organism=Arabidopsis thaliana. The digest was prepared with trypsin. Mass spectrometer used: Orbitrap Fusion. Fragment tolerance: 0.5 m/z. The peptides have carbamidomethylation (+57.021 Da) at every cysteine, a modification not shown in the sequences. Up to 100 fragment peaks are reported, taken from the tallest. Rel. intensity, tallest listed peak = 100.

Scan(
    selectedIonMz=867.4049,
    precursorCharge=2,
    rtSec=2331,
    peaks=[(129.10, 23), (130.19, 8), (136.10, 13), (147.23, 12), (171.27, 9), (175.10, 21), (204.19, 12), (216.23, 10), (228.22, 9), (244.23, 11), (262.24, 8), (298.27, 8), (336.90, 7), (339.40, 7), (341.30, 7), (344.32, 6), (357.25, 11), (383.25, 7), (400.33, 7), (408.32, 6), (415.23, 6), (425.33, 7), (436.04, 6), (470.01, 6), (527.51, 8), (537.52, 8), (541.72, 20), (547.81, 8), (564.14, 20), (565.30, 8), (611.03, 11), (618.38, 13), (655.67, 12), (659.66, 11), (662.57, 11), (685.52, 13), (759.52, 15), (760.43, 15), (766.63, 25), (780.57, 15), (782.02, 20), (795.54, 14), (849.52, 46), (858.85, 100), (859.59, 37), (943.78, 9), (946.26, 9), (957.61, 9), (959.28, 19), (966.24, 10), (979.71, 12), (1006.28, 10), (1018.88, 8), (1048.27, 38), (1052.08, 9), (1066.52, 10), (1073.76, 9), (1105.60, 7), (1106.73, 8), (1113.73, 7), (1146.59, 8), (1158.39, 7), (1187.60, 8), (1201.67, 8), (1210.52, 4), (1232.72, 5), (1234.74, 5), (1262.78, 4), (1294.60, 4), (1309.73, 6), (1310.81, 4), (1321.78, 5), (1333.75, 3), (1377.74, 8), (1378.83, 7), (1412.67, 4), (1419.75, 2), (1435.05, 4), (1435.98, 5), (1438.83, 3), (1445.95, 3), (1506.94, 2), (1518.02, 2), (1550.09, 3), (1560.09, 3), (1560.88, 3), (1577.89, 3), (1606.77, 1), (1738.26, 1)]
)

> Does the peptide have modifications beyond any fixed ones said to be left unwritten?
No, none.

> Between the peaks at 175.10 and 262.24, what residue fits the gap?
Measured gap 87.14 versus residue mass 87.03: a match to serine (S).

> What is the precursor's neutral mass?
1732.795 Da, which is the difference m/z − 1.00728 multiplied by 2.

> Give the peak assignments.
m/z 858.85: precursor-H2O^2
m/z 129.10: a1
m/z 175.10: y1
m/z 780.57: b13^2 or y13-H2O^2
m/z 136.10: imm Y
m/z 357.25: b3
m/z 662.57: b6
m/z 244.23: y2-H2O
m/z 228.22: b2
m/z 1146.59: b10
m/z 1377.74: y11
m/z 262.24: y2
m/z 400.33: a4
m/z 339.40: b3-H2O
m/z 425.33: y3
m/z 1378.83: y11 13C
m/z 408.32: y3-NH3
m/z 1309.73: b11
m/z 1310.81: b11 13C
m/z 1577.89: y13

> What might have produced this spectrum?
RAEAFSCPINYYSR
Assignment confidence: 95%

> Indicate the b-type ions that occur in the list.
b2, b3, b6, b10 and b11.

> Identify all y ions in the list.
y1, y2, y3, y11 and y13.

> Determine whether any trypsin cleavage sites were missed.
n = 1; after R1.